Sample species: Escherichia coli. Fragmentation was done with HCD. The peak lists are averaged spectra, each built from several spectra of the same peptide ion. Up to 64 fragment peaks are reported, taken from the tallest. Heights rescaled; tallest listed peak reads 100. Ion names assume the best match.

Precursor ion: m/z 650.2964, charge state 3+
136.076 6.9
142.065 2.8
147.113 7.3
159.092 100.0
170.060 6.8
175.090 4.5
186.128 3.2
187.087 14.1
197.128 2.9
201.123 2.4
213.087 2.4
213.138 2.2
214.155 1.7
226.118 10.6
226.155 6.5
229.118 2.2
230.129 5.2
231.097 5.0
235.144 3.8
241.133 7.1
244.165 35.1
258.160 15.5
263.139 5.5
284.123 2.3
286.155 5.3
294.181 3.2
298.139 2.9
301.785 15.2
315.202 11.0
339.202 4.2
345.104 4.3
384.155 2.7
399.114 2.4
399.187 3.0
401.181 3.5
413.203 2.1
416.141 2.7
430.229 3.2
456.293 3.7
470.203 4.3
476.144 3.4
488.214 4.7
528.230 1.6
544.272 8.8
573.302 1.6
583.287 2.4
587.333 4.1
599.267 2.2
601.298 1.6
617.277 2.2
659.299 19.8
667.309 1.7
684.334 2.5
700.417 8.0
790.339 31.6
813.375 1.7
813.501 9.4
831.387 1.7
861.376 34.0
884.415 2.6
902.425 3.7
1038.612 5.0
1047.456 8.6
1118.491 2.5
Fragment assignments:
y1 147.113
immonium W 159.092
internal-SI 201.123
internal-TE-H2O 213.087
y2-H2O 226.155
internal-TE 231.097
y2 244.165
a2 258.160
internal-DAP 284.123
b2 286.155
y3 315.202
internal-DND 345.104
b3 401.181
y4-NH3 413.203
internal-DNDA 416.141
y4 430.229
b4-H2O 470.203
internal-MDND 476.144
b4 488.214
y5 544.272
a5 573.302
b5-H2O 583.287
b5 601.298
y6 659.299
b6-H2O 684.334
y7 790.339
b7-H2O 813.375
b7 831.387
y8 861.376
b8-H2O 884.415
b8 902.425
y9 1047.456
y10 1118.491
Best match: WVDSITEAWAMDNDAPK (99%)
Modifications: none; Theoretical neutral mass: 1947.8673 Da